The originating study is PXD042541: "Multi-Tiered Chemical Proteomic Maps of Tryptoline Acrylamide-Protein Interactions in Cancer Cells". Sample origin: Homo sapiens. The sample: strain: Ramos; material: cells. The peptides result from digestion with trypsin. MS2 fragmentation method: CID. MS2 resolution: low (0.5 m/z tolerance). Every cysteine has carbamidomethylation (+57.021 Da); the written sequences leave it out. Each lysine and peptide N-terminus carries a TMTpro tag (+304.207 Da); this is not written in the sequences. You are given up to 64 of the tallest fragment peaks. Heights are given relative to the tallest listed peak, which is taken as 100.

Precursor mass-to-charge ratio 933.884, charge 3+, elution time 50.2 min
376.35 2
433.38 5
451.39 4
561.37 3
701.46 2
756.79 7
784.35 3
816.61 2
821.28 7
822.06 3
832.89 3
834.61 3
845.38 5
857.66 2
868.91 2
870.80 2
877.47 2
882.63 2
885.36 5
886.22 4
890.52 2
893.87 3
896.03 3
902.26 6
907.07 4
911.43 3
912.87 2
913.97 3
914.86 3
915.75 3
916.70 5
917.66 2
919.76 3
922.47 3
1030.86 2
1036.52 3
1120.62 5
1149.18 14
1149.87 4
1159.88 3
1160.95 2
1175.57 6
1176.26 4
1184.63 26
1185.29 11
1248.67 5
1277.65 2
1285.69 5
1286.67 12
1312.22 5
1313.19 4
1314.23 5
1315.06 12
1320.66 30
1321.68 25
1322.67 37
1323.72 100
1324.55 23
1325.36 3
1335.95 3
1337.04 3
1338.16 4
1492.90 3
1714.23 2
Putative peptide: QAGPASVPLRTEEEFKK (probable)
PTMs: only the fixed ones
Monoisotopic mass: 2798.6112 Da
Intensity explained: 9%
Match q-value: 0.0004
Protein: Protein disulfide-isomerase A3 (PDIA3, P30101)
Position in protein: 131-147
Matched peaks: 451.39 -> y1, 561.37 -> b3, 816.61 -> b6, 1030.86 -> y3, 1159.88 -> y4, 1160.95 -> y4 M+1, 1184.63 -> y16^2